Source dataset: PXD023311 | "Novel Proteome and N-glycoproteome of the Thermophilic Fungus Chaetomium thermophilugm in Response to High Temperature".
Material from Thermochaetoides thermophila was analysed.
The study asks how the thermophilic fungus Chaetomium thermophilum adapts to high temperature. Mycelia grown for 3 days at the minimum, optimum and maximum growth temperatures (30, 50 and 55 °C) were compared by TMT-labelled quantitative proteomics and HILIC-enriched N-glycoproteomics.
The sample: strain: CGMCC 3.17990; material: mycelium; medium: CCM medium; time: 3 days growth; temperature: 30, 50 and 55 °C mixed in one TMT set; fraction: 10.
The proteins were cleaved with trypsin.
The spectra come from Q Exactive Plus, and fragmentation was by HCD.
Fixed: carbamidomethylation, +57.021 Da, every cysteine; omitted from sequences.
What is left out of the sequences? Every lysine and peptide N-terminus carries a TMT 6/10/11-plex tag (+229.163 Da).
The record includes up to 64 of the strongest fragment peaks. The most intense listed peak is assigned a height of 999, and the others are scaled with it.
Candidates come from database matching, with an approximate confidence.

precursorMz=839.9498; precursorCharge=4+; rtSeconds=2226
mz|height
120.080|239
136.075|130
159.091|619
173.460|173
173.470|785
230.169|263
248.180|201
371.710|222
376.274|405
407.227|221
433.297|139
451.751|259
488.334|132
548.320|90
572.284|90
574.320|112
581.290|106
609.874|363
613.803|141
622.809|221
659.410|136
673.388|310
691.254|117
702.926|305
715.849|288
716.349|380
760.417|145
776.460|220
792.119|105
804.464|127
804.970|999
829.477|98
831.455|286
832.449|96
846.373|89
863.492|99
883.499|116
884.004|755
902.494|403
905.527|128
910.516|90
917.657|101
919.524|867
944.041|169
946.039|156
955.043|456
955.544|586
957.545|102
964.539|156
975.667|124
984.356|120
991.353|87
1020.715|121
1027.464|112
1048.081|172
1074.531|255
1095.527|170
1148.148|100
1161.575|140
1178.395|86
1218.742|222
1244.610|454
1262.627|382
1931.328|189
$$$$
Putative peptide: ACIVSAAGDSTWAASAGFSVGADELKK [very strong]
Chemical formula: C139[13C]12H241N34[15N]3O46S
Calculated mass: 3355.7691 Da
Error: +0.3 ppm
Share of listed intensity explained: 60%
Bonds covered: 17 of 26
Protein: Profilin (CTHT_0032700, G0S593)
Protein positions: 20-46
Neutral mass: 3355.770 Da
Order not shown by the fragments: A1-I3, G8-S10, S15-A16, G21-D23, E24-K26
Ions assigned:
mz,ion
120.08,immonium F
159.09,immonium W
230.17,intact tag
376.27,y1
488.33,y4++
574.32,b3
609.87,y7++
659.41,y8++
673.39,b4
702.93,y9++
760.42,b5
776.46,y10++
804.97,y11++
831.46,b6
884.00,y13++
902.49,b7
910.52,y14-H2O++
919.52,y14++
946.04,y15-H2O++
955.04,y15++
955.54,y15++ 13C
975.67,y4
1048.08,y16++
1161.58,b10
1218.74,y7
1244.61,b11-H2O
1262.63,b11